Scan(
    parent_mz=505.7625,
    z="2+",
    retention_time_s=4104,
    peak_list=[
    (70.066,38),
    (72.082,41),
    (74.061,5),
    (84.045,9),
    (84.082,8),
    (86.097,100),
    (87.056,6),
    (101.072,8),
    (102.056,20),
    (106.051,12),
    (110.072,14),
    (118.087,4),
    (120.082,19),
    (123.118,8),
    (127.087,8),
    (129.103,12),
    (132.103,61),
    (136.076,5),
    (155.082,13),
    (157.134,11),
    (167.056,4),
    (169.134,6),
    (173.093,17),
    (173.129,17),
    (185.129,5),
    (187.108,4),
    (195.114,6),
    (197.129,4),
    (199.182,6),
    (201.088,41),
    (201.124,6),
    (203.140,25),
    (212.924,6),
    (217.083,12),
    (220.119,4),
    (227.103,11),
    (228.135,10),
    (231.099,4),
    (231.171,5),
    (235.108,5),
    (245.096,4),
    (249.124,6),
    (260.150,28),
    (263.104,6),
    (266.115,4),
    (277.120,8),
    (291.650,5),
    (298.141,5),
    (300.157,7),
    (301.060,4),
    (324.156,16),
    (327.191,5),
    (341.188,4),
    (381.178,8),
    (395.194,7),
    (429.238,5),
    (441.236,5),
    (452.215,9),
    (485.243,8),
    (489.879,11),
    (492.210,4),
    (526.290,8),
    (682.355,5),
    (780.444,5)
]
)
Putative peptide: AEVQGPPEAL (firm)
Mods: none | Calculated monoisotopic mass: 1009.5080 Da | Share of listed intensity explained: 61% | Bonds covered: 6 of 9 | From protein: Capping protein-inhibiting regulator of actin dynamics (CRACD, Q6ZU35) | Protein positions: 377-386 | Precursor neutral mass: 1009.510 Da | Residues whose order the peaks leave open: A1-E2, Q4-G5, P7-E8
Matched peaks: 86.097 is immonium L/I, 132.103 is y1, 201.088 is b2, 72.082 is immonium V, 70.066 is immonium P, 203.140 is y2, 102.056 is immonium E, 173.093 is a2, 324.156 is int PPE, 155.082 is int GP, 227.103 is int PE, 228.135 is int VQ, 84.045 is immonium E-H2O, 127.087 is int GP-CO, 381.178 is int GPPE, 526.290 is y5, 101.072 is immonium Q, 485.243 is b5, 300.157 is b3, 395.194 is int PPEA, 195.114 is int PP, 298.141 is int PEA, 185.129 is y2-H2O, 429.238 is y4

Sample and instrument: The origin of the sample is Homo sapiens. The workflow contained no protease digestion step. Instrument: Q Exactive HF, HCD.